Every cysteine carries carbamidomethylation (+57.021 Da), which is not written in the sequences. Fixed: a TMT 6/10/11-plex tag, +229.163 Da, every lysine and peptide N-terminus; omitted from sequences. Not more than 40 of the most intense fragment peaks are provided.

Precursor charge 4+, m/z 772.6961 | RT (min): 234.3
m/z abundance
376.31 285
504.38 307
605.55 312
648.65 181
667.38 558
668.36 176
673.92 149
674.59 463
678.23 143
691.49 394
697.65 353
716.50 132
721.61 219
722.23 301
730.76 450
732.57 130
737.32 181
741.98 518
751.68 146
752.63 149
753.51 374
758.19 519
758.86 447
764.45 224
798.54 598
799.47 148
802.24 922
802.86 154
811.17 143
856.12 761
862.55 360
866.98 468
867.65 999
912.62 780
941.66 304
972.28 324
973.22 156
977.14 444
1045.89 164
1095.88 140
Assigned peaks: 376.31 is y1; 504.38 is y2; 667.38 is y3; 798.54 is y4; 866.98 is b11 2+; 972.28 is b13 2+; 1045.89 is b14 2+; 668.36 is y3 iso1; 799.47 is y4 iso1
Proposed peptide: VKDVYVITDQIPIFVTMYQK, 90%
PTMs: only the fixed ones | Elemental formula: C137[13C]12H238N27[15N]3O37S | Calculated mass: 3086.7699 Da | Error: -4.7 ppm | Share of listed intensity explained: 22% | Backbone bonds with an ion: 7 of 19 | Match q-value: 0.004 | Neutral mass: 3086.755 Da | Order taken from the database: V1-I11, P12-I13, V15-T16

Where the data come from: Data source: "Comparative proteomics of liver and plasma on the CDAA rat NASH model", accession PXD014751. Sample: Rattus norvegicus. Rats were fed a choline-deficient L-amino acid-defined (CDAA) diet with cholesterol to induce NASH or a choline-supplemented (CSAA) control diet, and liver and plasma were profiled by TMT proteomics at 12 weeks to find fibrosis-predictive plasma biomarkers. Healthy and diseased animals were distributed equally across TMT plexes, and the results were integrated with liver RNA-Seq and histology. Experimental condition: strain: Han Wistar (RjHan:WI); time: 12 weeks on diet; diet: CDAA and CSAA animals mixed in one TMT plex. Cleavage enzyme: trypsin. Run on Orbitrap Fusion Lumos, fragmented with CID. Fragment masses are of low resolution, good to about 0.5 m/z.